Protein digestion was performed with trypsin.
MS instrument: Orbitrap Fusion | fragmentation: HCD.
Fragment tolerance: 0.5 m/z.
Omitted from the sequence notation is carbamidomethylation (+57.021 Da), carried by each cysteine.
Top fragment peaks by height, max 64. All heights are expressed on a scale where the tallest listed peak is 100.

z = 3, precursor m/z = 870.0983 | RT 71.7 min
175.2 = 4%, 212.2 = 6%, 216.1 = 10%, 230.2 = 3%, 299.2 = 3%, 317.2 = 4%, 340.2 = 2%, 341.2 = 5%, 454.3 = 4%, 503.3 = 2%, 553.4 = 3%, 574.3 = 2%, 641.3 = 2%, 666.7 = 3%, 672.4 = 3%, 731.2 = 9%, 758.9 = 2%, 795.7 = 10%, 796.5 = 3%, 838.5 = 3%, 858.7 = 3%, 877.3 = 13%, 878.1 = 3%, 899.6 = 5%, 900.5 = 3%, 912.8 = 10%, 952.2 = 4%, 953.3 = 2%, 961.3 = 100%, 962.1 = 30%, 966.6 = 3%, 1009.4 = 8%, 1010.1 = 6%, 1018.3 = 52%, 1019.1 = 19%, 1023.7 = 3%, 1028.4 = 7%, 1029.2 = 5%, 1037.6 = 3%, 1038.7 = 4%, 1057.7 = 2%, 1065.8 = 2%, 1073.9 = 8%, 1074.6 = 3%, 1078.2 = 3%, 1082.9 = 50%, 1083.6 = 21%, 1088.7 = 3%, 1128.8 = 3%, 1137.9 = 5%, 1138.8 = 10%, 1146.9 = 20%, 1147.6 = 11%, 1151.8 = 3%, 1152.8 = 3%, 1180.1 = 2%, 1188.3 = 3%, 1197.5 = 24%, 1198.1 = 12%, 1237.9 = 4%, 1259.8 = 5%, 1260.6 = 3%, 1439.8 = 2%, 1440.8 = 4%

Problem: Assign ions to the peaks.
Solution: [(175.2, "y1 +R"), (899.6, "y7"), (666.7, "y10++ +YIR"), (731.2, "y11++ +E"), (795.7, "y12++ +E"), (877.3, "y13++ +Y"), (912.8, "y14++ +A"), (961.3, "y15++ +P"), (1018.3, "y16++ +N"), (1082.9, "y17++ +E"), (1146.9, "y18++ +Q"), (1197.5, "y19++ +T"), (216.1, "b2 +TN"), (317.2, "b3 +T"), (574.3, "b5 +QE"), (672.4, "y5-NH3"), (1037.6, "y8-H2O"), (1038.7, "y8-NH3"), (1151.8, "y9-NH3"), (299.2, "b3-H2O"), (900.5, "y7 13C")]

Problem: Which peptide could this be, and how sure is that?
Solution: TNTQENPAYEEYIRPLLQSWR, 0.99

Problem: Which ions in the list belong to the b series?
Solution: b2, b3 and b5.

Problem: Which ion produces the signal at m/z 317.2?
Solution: What appears at m/z 317.2 is b3, namely the first 3 residues (TNT), charge 1+.